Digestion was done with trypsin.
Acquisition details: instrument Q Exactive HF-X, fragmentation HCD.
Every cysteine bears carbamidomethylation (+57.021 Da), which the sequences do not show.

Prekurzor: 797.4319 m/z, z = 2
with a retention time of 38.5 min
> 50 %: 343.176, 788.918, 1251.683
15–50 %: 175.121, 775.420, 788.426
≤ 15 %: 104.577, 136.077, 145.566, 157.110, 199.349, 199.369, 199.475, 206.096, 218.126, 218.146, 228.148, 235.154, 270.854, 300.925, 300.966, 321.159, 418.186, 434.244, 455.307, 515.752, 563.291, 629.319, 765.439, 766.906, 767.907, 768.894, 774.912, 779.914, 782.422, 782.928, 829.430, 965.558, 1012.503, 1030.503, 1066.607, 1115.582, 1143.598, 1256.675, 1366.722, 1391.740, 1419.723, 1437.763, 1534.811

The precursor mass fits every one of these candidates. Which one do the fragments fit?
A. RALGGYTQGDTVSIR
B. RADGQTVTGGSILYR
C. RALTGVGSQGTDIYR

Option: B; peptide: RADGQTVTGGSILYR.

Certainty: 0.99
Fragment annotation:
mz,ion
136.077,imm. Y
157.110,y1-H2O
175.121,y1
228.148,b2
321.159,y2-NH3
343.176,b3
434.244,y3-NH3
515.752,b11²⁺
563.291,b12-H2O²⁺
629.319,b6
765.439,y7
788.426,p-H2O²⁺
788.918,p-NH3²⁺
829.430,b8
965.558,y9
1012.503,b11-H2O
1030.503,b11
1066.607,y10
1143.598,b12
1251.683,y12
1256.675,b13
1366.722,y13
1391.740,a14
1419.723,b14
1437.763,y14